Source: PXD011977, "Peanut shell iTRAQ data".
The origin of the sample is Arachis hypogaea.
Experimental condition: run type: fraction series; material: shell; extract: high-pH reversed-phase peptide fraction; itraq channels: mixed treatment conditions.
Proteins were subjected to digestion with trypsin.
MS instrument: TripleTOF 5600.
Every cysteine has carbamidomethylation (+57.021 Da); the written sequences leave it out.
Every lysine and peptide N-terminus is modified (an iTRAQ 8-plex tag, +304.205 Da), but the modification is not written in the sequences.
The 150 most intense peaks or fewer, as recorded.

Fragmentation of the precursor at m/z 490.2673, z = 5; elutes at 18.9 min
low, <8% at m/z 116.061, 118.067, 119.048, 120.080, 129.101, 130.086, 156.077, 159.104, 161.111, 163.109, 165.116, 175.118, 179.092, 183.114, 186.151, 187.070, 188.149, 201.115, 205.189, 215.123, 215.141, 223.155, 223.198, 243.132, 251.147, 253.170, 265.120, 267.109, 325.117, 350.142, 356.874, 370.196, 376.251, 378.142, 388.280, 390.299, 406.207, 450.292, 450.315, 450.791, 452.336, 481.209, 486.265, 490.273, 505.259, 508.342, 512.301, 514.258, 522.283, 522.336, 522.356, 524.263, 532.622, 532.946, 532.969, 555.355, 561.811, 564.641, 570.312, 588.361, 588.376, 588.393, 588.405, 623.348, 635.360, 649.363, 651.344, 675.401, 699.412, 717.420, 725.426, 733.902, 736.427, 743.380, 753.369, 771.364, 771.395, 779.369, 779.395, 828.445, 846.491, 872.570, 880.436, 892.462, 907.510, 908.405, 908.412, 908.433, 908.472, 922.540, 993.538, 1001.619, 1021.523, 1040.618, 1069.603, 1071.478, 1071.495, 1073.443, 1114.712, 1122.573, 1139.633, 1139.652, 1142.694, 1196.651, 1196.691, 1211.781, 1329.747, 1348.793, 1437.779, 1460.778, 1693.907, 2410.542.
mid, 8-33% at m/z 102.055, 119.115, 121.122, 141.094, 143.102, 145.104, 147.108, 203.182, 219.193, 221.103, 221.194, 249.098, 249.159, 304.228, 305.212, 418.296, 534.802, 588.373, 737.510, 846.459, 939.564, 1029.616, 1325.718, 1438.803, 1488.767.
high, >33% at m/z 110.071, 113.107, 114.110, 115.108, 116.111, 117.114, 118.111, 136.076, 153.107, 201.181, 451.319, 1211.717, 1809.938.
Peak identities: y1 = 451.319 | y2 = 588.376 | y3 = 717.420 | y4 = 846.459 | y6++ = 561.811 | b1 = 418.296 | b2 = 555.355 | b5 = 939.564 | b6++ = 534.802 | b6+++ = 356.874 | b7 = 1139.652 | b8 = 1196.651 | b9 = 1325.718 | b10 = 1488.767 | y3-H2O = 699.412 | y4-H2O = 828.445 | b5-NH3 = 922.540 | a1 = 390.299 | a10 = 1460.778 | LRDE internal = 514.258 | imm(E) = 102.055 | imm(H) = 110.071 | imm(Y) = 136.076 | whole tag = 305.212 | reporter ion = 113.107 | reporter ion = 114.110 | reporter ion = 115.108 | reporter ion = 116.111 | reporter ion = 117.114 | reporter ion = 118.111 | reporter ion = 119.115 | reporter ion = 121.122
Proposed sequence: LHLRDEAGEYLEEHK
Estimated confidence: almost certain
Monoisotopic mass: 2446.3066 Da; Error: -2.6 ppm; Share of listed intensity explained: 47%; Cleavages seen: 12 of 14; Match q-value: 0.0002; Observed mass: 2446.300 Da